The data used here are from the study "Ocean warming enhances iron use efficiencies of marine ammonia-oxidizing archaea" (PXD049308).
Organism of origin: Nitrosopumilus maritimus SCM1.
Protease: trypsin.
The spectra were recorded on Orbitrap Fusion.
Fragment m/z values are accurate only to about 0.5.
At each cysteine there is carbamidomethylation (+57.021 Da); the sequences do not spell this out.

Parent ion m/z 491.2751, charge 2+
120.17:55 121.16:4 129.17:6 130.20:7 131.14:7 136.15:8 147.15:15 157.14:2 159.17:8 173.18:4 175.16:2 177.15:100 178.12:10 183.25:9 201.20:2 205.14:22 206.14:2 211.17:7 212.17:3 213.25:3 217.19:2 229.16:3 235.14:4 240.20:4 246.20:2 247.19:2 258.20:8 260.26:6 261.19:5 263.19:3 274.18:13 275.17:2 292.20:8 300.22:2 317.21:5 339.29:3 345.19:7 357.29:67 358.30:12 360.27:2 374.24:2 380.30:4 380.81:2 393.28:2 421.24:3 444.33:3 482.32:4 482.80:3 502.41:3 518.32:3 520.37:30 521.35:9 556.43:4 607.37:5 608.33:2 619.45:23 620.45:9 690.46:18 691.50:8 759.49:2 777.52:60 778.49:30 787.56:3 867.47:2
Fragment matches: 147.15 = y1 +K, 260.26 = y2 +I, 357.29 = y3 +P, 520.37 = y4 +Y, 619.45 = y5 +V, 690.46 = y6 +A, 777.52 = y7 +S, 205.14 = b2 +GF, 292.20 = b3 +S, 129.17 = y1-18, 130.20 = y1-17, 339.29 = y3-18, 759.49 = y7-18, 274.18 = b3-18, 345.19 = b4-18, 444.33 = b5-18, 607.37 = b6-18, 177.15 = a2, 482.32 = prec-18^2, 120.17 = immonium F, 136.15 = immonium Y, 358.30 = y3 iso1, 521.35 = y4 iso1, 608.33 = b6-18 iso1, 620.45 = y5 iso1, 691.50 = y6 iso1, 778.49 = y7 iso1
Leading candidate: GFSAVYPIK (confidence 99%)
Formula: C48H72N10O12
Theoretical neutral mass: 980.5331 Da
Precursor mass error: +2.6 ppm
Explained intensity: 79%
Backbone bonds with an ion: 7 of 8
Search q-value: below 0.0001
Protein: Protein translocase subunit SecY (secY, A9A599)
Neutral mass: 980.536 Da
Order not shown by the fragments: G1-F2